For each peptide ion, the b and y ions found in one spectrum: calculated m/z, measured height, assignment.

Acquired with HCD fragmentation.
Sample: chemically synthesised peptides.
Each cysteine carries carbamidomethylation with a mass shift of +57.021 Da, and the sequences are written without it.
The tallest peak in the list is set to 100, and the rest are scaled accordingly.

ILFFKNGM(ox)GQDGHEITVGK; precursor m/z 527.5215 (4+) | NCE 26
mz: 147.113, rel: 2, id: y1 | mz: 204.134, rel: 2, id: y2
mz: 227.175, rel: 12, id: b2 | mz: 374.244, rel: 1, id: b3
mz: 392.222, rel: 1, id: y7^2 | mz: 404.250, rel: 1, id: y4
mz: 420.732, rel: 3, id: y8^2 | mz: 478.246, rel: 1, id: y9^2
mz: 517.334, rel: 1, id: y5 | mz: 529.591, rel: 6, id: y15^3
mz: 570.786, rel: 1, id: y11^2 | mz: 578.614, rel: 12, id: y16^3
mz: 627.637, rel: 100, id: y17^3 | mz: 646.377, rel: 1, id: y6
mz: 665.332, rel: 22, id: y18^3 | mz: 672.814, rel: 2, id: y13^2
mz: 729.836, rel: 5, id: y14^2 | mz: 793.883, rel: 5, id: y15^2
mz: 840.457, rel: 1, id: y8 | mz: 867.417, rel: 2, id: y16^2

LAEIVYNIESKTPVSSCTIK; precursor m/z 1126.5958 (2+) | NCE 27
mz: 260.197, rel: 17, id: y2 | mz: 314.171, rel: 57, id: b3
mz: 361.245, rel: 18, id: y3 | mz: 427.255, rel: 51, id: b4
mz: 521.275, rel: 16, id: y4 | mz: 526.324, rel: 46, id: b5
mz: 695.339, rel: 32, id: y6 | mz: 863.938, rel: 37, id: y15^2
mz: 891.460, rel: 100, id: y8 | mz: 916.514, rel: 39, id: b8
mz: 970.014, rel: 22, id: y17^2 | mz: 992.508, rel: 72, id: y9
mz: 1045.556, rel: 32, id: b9 | mz: 1120.603, rel: 21, id: y10
mz: 1207.635, rel: 45, id: y11 | mz: 1336.678, rel: 60, id: y12
mz: 1361.731, rel: 39, id: b12 | mz: 1563.805, rel: 40, id: y14
mz: 1726.868, rel: 38, id: y15

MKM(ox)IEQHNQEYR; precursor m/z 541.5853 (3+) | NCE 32
mz: 175.119, rel: 13, id: y1 | mz: 260.143, rel: 30, id: b2
mz: 338.182, rel: 44, id: y2 | mz: 355.167, rel: 1, id: y5^2
mz: 407.178, rel: 9, id: b3 | mz: 423.696, rel: 25, id: y6^2
mz: 457.715, rel: 5, id: b7^2 | mz: 467.225, rel: 12, id: y3
mz: 487.726, rel: 9, id: y7^2 | mz: 514.736, rel: 11, id: b8^2
mz: 520.262, rel: 34, id: b4 | mz: 552.247, rel: 20, id: y8^2
mz: 578.766, rel: 3, id: b9^2 | mz: 595.283, rel: 26, id: y4
mz: 608.789, rel: 41, id: y9^2 | mz: 643.287, rel: 5, id: b10^2
mz: 649.305, rel: 5, id: b5 | mz: 682.307, rel: 100, id: y10^2
mz: 709.326, rel: 57, id: y5 | mz: 746.354, rel: 25, id: y11^2
mz: 777.363, rel: 5, id: b6 | mz: 846.385, rel: 29, id: y6
mz: 914.422, rel: 2, id: b7 | mz: 974.444, rel: 13, id: y7
mz: 1103.486, rel: 13, id: y8 | mz: 1216.571, rel: 4, id: y9

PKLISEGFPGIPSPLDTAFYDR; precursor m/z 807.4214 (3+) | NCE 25
mz: 175.119, rel: 5, id: y1 | mz: 226.155, rel: 3, id: b2
mz: 452.323, rel: 3, id: b4 | mz: 513.785, rel: 9, id: b10^2
mz: 549.267, rel: 55, id: y9^2 | mz: 570.327, rel: 13, id: b11^2
mz: 592.783, rel: 6, id: y10^2 | mz: 600.278, rel: 5, id: y4
mz: 618.853, rel: 2, id: b12^2 | mz: 641.309, rel: 100, id: y11^2
mz: 662.369, rel: 5, id: b13^2 | mz: 668.398, rel: 4, id: b6
mz: 671.315, rel: 4, id: y5 | mz: 697.851, rel: 3, id: y12^2
mz: 772.362, rel: 8, id: y6 | mz: 774.888, rel: 14, id: y14^2
mz: 824.951, rel: 2, id: b16^2 | mz: 872.488, rel: 22, id: b8
mz: 887.389, rel: 10, id: y7 | mz: 1000.473, rel: 6, id: y8
mz: 1026.562, rel: 20, id: b10 | mz: 1097.526, rel: 30, id: y9
mz: 1139.646, rel: 56, id: b11 | mz: 1184.558, rel: 7, id: y10
mz: 1281.611, rel: 52, id: y11 | mz: 1323.731, rel: 6, id: b13

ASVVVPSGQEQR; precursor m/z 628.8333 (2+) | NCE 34
mz: 159.076, rel: 3, id: b2 | mz: 175.119, rel: 8, id: y1
mz: 258.145, rel: 32, id: b3 | mz: 303.178, rel: 8, id: y2
mz: 352.670, rel: 1, id: y6^2 | mz: 357.213, rel: 43, id: b4
mz: 401.196, rel: 19, id: y7^2 | mz: 432.220, rel: 1, id: y3
mz: 450.730, rel: 2, id: y8^2 | mz: 456.282, rel: 2, id: b5
mz: 553.334, rel: 1, id: b6 | mz: 560.279, rel: 1, id: y4
mz: 617.300, rel: 3, id: y5 | mz: 704.332, rel: 5, id: y6
mz: 801.385, rel: 100, id: y7 | mz: 900.453, rel: 18, id: y8
mz: 999.522, rel: 8, id: y9 | mz: 1098.590, rel: 1, id: y10

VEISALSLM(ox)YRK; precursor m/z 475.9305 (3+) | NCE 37
mz: 147.113, rel: 33, id: y1 | mz: 229.118, rel: 100, id: b2
mz: 303.214, rel: 5, id: y2 | mz: 363.702, rel: 6, id: y5^2
mz: 407.218, rel: 15, id: y6^2 | mz: 463.760, rel: 17, id: y7^2
mz: 466.277, rel: 12, id: y3 | mz: 499.279, rel: 11, id: y8^2
mz: 542.795, rel: 16, id: y9^2 | mz: 613.313, rel: 15, id: y4
mz: 726.397, rel: 21, id: y5 | mz: 813.429, rel: 57, id: y6
mz: 926.513, rel: 18, id: y7 | mz: 997.550, rel: 13, id: y8
mz: 1084.582, rel: 17, id: y9

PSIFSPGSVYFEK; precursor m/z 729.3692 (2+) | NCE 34
mz: 147.113, rel: 19, id: y1 | mz: 185.092, rel: 100, id: b2
mz: 276.155, rel: 10, id: y2 | mz: 298.176, rel: 43, id: b3
mz: 423.224, rel: 26, id: y3 | mz: 445.245, rel: 9, id: b4
mz: 463.735, rel: 8, id: y8^2 | mz: 507.251, rel: 3, id: y9^2
mz: 532.277, rel: 7, id: b5 | mz: 586.287, rel: 40, id: y4
mz: 629.329, rel: 2, id: b6 | mz: 685.356, rel: 11, id: y5
mz: 686.351, rel: 5, id: b7 | mz: 772.388, rel: 6, id: y6
mz: 829.409, rel: 13, id: y7 | mz: 872.451, rel: 3, id: b9
mz: 926.462, rel: 87, id: y8 | mz: 1013.494, rel: 43, id: y9
mz: 1035.515, rel: 4, id: b10 | mz: 1160.562, rel: 32, id: y10
mz: 1273.646, rel: 6, id: y11 | mz: 1360.678, rel: 9, id: y12

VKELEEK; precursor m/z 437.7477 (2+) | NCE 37
mz: 147.113, rel: 52, id: y1 | mz: 228.171, rel: 10, id: b2
mz: 276.155, rel: 56, id: y2 | mz: 357.213, rel: 8, id: b3
mz: 388.213, rel: 26, id: y6^2 | mz: 405.198, rel: 28, id: y3
mz: 518.282, rel: 50, id: y4 | mz: 647.325, rel: 100, id: y5
mz: 775.420, rel: 52, id: y6

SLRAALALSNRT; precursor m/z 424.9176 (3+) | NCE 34
mz: 120.066, rel: 1, id: y1 | mz: 201.123, rel: 2, id: b2
mz: 214.634, rel: 1, id: b4^2 | mz: 239.124, rel: 1, id: y4^2
mz: 250.153, rel: 1, id: b5^2 | mz: 276.167, rel: 2, id: y2
mz: 295.666, rel: 2, id: y5^2 | mz: 306.695, rel: 1, id: b6^2
mz: 342.214, rel: 1, id: b7^2 | mz: 357.224, rel: 7, id: b3
mz: 390.210, rel: 14, id: y3 | mz: 428.262, rel: 7, id: b4
mz: 477.242, rel: 100, id: y4 | mz: 499.293, rel: 37, id: b10^2
mz: 499.299, rel: 37, id: b5 | mz: 536.815, rel: 2, id: y10^2
mz: 577.344, rel: 1, id: b11^2 | mz: 590.326, rel: 36, id: y5
mz: 593.357, rel: 1, id: y11^2 | mz: 612.383, rel: 41, id: b6
mz: 661.363, rel: 17, id: y6 | mz: 683.420, rel: 43, id: b7
mz: 774.447, rel: 1, id: y7 | mz: 796.504, rel: 1, id: b8

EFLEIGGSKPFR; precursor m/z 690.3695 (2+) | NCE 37
mz: 175.119, rel: 9, id: y1 | mz: 277.118, rel: 46, id: b2
mz: 322.187, rel: 2, id: y2 | mz: 346.198, rel: 1, id: y6^2
mz: 374.709, rel: 9, id: y7^2 | mz: 390.202, rel: 14, id: b3
mz: 419.240, rel: 18, id: y3 | mz: 431.251, rel: 9, id: y8^2
mz: 495.772, rel: 4, id: y9^2 | mz: 519.245, rel: 6, id: b4
mz: 547.335, rel: 6, id: y4 | mz: 552.314, rel: 3, id: y10^2
mz: 625.848, rel: 2, id: y11^2 | mz: 634.367, rel: 5, id: y5
mz: 691.389, rel: 18, id: y6 | mz: 748.410, rel: 100, id: y7
mz: 861.494, rel: 61, id: y8 | mz: 990.537, rel: 44, id: y9
mz: 1103.621, rel: 22, id: y10

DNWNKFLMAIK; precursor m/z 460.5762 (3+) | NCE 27
mz: 147.113, rel: 35, id: y1 | mz: 230.077, rel: 22, id: b2
mz: 231.641, rel: 8, id: y4^2 | mz: 260.197, rel: 21, id: y2
mz: 288.183, rel: 5, id: y5^2 | mz: 331.234, rel: 39, id: y3
mz: 416.156, rel: 5, id: b3 | mz: 425.765, rel: 7, id: y7^2
mz: 462.274, rel: 100, id: y4 | mz: 482.786, rel: 22, id: y8^2
mz: 530.199, rel: 6, id: b4 | mz: 575.359, rel: 46, id: y5
mz: 575.826, rel: 41, id: y9^2 | mz: 632.847, rel: 6, id: y10^2
mz: 658.294, rel: 7, id: b5 | mz: 722.427, rel: 26, id: y6
mz: 805.363, rel: 28, id: b6 | mz: 850.522, rel: 7, id: y7
mz: 918.447, rel: 6, id: b7 | mz: 964.565, rel: 4, id: y8

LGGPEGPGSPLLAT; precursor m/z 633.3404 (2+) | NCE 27
mz: 120.066, rel: 6, id: y1 | mz: 171.113, rel: 5, id: b2
mz: 191.103, rel: 16, id: y2 | mz: 228.134, rel: 8, id: b3
mz: 325.187, rel: 7, id: b4 | mz: 454.230, rel: 37, id: b5
mz: 511.251, rel: 59, id: b6 | mz: 514.324, rel: 5, id: y5
mz: 665.325, rel: 4, id: b8 | mz: 752.357, rel: 31, id: b9
mz: 812.451, rel: 5, id: y9 | mz: 849.410, rel: 5, id: b10
mz: 962.494, rel: 100, id: b11 | mz: 1075.578, rel: 63, id: b12
mz: 1146.615, rel: 5, id: b13

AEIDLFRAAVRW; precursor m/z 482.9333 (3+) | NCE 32
mz: 201.087, rel: 18, id: b2 | mz: 205.097, rel: 1, id: y1
mz: 314.171, rel: 1, id: b3 | mz: 361.198, rel: 1, id: y2
mz: 379.725, rel: 2, id: y6^2 | mz: 429.198, rel: 1, id: b4
mz: 453.259, rel: 7, id: y7^2 | mz: 460.267, rel: 1, id: y3
mz: 509.801, rel: 38, id: y8^2 | mz: 567.314, rel: 50, id: y9^2
mz: 602.341, rel: 5, id: y5 | mz: 623.856, rel: 100, id: y10^2
mz: 688.378, rel: 25, id: y11^2

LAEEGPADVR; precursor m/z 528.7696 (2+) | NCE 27
mz: 175.119, rel: 9, id: y1 | mz: 185.128, rel: 72, id: b2
mz: 274.187, rel: 55, id: y2 | mz: 279.156, rel: 12, id: y5^2
mz: 307.666, rel: 20, id: y6^2 | mz: 314.171, rel: 27, id: b3
mz: 372.188, rel: 4, id: y7^2 | mz: 389.214, rel: 15, id: y3
mz: 436.709, rel: 13, id: y8^2 | mz: 443.214, rel: 13, id: b4
mz: 460.251, rel: 5, id: y4 | mz: 472.228, rel: 10, id: y9^2
mz: 500.235, rel: 6, id: b5 | mz: 557.304, rel: 51, id: y5
mz: 614.326, rel: 100, id: y6 | mz: 668.325, rel: 1, id: b7
mz: 743.368, rel: 67, id: y7 | mz: 783.352, rel: 4, id: b8
mz: 872.411, rel: 79, id: y8 | mz: 943.448, rel: 34, id: y9